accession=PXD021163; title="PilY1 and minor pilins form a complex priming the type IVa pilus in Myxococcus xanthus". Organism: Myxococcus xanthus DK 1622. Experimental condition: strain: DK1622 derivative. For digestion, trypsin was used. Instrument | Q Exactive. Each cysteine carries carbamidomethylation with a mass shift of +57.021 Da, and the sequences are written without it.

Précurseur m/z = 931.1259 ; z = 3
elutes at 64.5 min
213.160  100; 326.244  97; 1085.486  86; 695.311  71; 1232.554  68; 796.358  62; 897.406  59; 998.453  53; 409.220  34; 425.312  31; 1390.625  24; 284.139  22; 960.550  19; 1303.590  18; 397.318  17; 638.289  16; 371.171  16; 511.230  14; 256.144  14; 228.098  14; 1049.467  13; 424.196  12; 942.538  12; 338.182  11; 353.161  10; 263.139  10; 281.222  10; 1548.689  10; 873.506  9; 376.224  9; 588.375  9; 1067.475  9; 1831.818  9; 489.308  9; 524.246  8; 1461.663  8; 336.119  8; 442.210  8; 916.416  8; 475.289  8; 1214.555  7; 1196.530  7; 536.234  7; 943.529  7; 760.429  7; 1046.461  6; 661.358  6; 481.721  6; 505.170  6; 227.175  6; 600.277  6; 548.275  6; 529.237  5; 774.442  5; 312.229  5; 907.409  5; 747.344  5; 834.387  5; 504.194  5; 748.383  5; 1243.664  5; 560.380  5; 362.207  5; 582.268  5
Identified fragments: y_2 at 338.182 | y_3 at 409.220 | y_4 at 524.246 | y_5 at 638.289 | y_6 at 695.311 | y_7 at 796.358 | y_8 at 897.406 | y_9 at 998.453 | y_10 at 1085.486 | y_11 at 1232.554 | y_12 at 1303.590 | y_13 at 1390.625 | y_14 at 1461.663 | y_15 at 1548.689 | y_17 at 1831.818 | y_17^2 at 916.416 | b_2 at 213.160 | b_3 at 326.244 | b_4 at 425.312 | b_5 at 588.375 | b_7 at 760.429 | b_8 at 873.506 | b_11 at 1243.664 | y_10-H2O at 1067.475 | y_11-H2O at 1214.555 | y_17-H2O^2 at 907.409 | b_9-H2O at 942.538 | a_4 at 397.318 | a_5 at 560.380 | int LL at 227.175 | int PW-CO at 256.144 | int VY at 263.139 | int PW at 284.139 | int YGD at 336.119 | int SPW-H2O at 353.161 | int SPW at 371.171 | int LVY at 376.224 | int PWSA at 442.210 | int LLVY at 489.308 | int PWSAS at 529.237 | int PWSASA at 600.277
Match: VLLVYGDLSPWSASAFSTTTGNDAYR, probability 0.99
PTMs: none
Molecular formula: C126H187N31O41
Theoretical neutral mass: 2790.3501 Da
Matched intensity: 84%
Bonds covered: 21 of 25
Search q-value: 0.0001
Protein match: Lipoprotein (MXAN_6709, Q1CXP7)
Protein positions: 399-424
Taxon: Myxococcus xanthus
Observed mass: 2790.356 Da
Order not fixed by the main ion series: V1-L2, G6-D7, P10-W11, Y25-R26